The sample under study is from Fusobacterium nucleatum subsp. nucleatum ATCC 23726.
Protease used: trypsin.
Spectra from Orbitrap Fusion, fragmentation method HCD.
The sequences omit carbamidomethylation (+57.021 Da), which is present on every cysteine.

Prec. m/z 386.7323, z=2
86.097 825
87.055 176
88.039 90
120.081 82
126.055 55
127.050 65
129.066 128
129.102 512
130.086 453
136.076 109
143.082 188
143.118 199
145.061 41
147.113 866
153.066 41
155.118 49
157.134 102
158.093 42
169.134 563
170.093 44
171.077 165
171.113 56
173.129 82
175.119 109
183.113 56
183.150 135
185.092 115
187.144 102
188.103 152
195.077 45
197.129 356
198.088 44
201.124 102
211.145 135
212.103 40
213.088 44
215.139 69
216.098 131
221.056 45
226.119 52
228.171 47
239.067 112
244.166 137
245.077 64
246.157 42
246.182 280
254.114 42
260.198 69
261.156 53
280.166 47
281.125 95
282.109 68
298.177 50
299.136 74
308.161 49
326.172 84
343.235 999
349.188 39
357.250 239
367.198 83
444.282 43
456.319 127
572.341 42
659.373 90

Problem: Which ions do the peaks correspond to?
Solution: L/I immonium = 86.097 | y1-H2O = 129.102 | y1-NH3 = 130.086 | y1 = 147.113 | a2 = 173.129 | b2-H2O = 183.113 | internal-SGA-H2O = 198.088 | b2 = 201.124 | internal-SGA = 216.098 | y2 = 260.198 | internal-SPL-H2O = 280.166 | internal-SPL = 298.177 | y3 = 357.250 | y4 = 444.282 | y6 = 572.341 | y7 = 659.373

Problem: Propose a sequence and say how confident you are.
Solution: ISGASPLK
ID confidence: 0.95

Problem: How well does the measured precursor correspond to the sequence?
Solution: With a calculated m/z of 386.7318, the error comes to +1.3 ppm.

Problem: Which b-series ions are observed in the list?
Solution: b2.

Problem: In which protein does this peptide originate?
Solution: ABC transporter, permease protein (sfuB, D5RA85), residues 185 to 192.

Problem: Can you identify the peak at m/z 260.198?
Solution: The peak at m/z 260.198 belongs to y2, i.e. the last 2 residues (LK), charge 1+.